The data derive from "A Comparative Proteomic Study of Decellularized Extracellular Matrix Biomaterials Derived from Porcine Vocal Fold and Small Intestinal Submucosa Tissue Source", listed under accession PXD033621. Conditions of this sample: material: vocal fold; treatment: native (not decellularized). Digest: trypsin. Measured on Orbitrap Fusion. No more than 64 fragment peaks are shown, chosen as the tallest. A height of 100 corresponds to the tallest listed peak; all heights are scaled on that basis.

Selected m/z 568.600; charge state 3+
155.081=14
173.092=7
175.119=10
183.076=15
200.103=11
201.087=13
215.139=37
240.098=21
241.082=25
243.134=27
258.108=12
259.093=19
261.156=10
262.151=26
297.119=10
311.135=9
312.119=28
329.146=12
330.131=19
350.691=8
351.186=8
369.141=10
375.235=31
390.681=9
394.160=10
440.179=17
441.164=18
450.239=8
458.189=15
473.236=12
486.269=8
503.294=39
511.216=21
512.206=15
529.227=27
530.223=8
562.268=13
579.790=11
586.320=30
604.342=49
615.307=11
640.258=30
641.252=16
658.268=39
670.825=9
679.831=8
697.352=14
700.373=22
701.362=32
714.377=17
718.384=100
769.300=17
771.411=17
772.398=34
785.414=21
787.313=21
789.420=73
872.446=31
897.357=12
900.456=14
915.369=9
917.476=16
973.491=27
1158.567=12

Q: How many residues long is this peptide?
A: 15 residues in total.

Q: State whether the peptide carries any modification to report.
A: Modifications to report: none.

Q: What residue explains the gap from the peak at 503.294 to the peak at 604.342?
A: The residue matching the gap of 101.048 is threonine (T), residue mass 101.048.

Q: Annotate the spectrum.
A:
m/z 175.119: y1
m/z 262.151: y2
m/z 375.235: y3
m/z 503.294: y4
m/z 604.342: y5
m/z 718.384: y6
m/z 789.420: y7
m/z 917.476: y8
m/z 200.103: b2
m/z 329.146: b3
m/z 458.189: b4
m/z 529.227: b5
m/z 658.268: b6
m/z 787.313: b7
m/z 915.369: b8
m/z 486.269: y4-NH3
m/z 700.373: y6-H2O
m/z 701.362: y6-NH3
m/z 350.691: y6-H2O++
m/z 351.186: y6-NH3++
m/z 771.411: y7-H2O
m/z 772.398: y7-NH3
m/z 900.456: y8-NH3
m/z 450.239: y8-H2O++
m/z 183.076: b2-NH3
m/z 311.135: b3-H2O
m/z 312.119: b3-NH3
m/z 440.179: b4-H2O
m/z 441.164: b4-NH3
m/z 511.216: b5-H2O
m/z 640.258: b6-H2O
m/z 769.300: b7-H2O
m/z 897.357: b8-H2O
m/z 173.092: int AE-CO
m/z 201.087: int AE
m/z 240.098: int EQ-H2O
m/z 241.082: int EE-H2O
m/z 258.108: int EQ
m/z 259.093: int EE
m/z 330.131: int AEE

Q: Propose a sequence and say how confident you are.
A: QAEEAEEQANTQLSR - almost certain

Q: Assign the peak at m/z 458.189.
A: It is b4 at m/z 458.189: the first 4 residues (QAEE), charge 1+.

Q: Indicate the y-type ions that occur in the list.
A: y1, y2, y3, y4, y5, y6, y7 and y8.